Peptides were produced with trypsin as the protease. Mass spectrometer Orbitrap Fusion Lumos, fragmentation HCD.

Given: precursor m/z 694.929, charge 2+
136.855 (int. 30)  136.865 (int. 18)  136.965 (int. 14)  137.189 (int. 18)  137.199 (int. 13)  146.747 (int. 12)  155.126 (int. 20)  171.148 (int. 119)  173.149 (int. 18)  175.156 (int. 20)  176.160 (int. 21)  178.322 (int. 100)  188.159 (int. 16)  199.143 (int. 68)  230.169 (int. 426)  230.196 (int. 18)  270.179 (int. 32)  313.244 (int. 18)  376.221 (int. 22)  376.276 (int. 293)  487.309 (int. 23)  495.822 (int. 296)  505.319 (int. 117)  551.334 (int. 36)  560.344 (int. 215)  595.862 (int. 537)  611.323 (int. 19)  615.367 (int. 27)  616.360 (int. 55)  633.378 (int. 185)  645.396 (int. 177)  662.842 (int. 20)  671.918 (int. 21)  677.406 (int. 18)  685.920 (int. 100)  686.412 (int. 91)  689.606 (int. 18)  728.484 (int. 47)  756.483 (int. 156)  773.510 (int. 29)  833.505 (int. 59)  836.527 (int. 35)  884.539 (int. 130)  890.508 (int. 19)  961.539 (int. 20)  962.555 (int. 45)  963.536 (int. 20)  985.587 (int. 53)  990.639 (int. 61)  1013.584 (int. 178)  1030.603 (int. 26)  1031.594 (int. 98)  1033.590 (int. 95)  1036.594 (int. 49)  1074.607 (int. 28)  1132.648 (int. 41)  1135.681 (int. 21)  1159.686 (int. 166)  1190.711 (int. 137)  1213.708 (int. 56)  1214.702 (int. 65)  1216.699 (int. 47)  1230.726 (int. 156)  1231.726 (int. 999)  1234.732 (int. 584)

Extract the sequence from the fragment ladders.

The 2+ precursor ion, m/z 694.929, has neutral mass 1387.843 Da.

y-ion series, C-terminus onward, starting at 19.018 (water plus a proton):
y1 376.276: +357.258 = K(+229.16)
y2 505.319: +129.043 = E
y3 633.378: +128.059 = Q
y4 990.639: +357.261 = K(+229.16)
y6 1190.711: +200.072 = a gap consistent with A + E
What remains between the final y ion and the whole peptide (MH+)? 198.14 = perhaps V + V

For the b series, read from the N-terminus and start from a proton (1.007):
b2 199.143: +198.136 = perhaps V + V
b3 270.179: +71.036 = A
b5 756.483: +486.304 = a gap consistent with E + K(+229.16)
b6 884.539: +128.056 = Q
b7 1013.584: +129.045 = E
From: last b ion; to: whole peptide (MH+ - H2O); difference: 357.26 = K(+229.16)

From b 270.179, y 990.639 and the neutral mass: 129.04 = E

Partial sequence: (198.136 Da)AEK[TMT6plex]QEK[TMT6plex].

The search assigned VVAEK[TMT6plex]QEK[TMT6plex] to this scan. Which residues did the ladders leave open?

198.136: VV, 198.137 by calculation
Peptide mass: 1387.844 Da (calculated).

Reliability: very high
Annotation: 171.148 -> a(2), 199.143 -> b(2), 230.169 -> tag ion, 270.179 -> b(3), 376.276 -> y(1), 487.309 -> y(2)-18, 495.822 -> y(4)^2+, 505.319 -> y(2), 551.334 -> y(5)-18^2+, 560.344 -> y(5)^2+, 595.862 -> y(6)^2+, 615.367 -> y(3)-18, 633.378 -> y(3), 645.396 -> y(7)^2+, 685.920 -> parent-18^2+, 686.412 -> parent-17^2+, 728.484 -> a(5), 756.483 -> b(5), 884.539 -> b(6), 985.587 -> a(7), 990.639 -> y(4), 1013.584 -> b(7), 1190.711 -> y(6)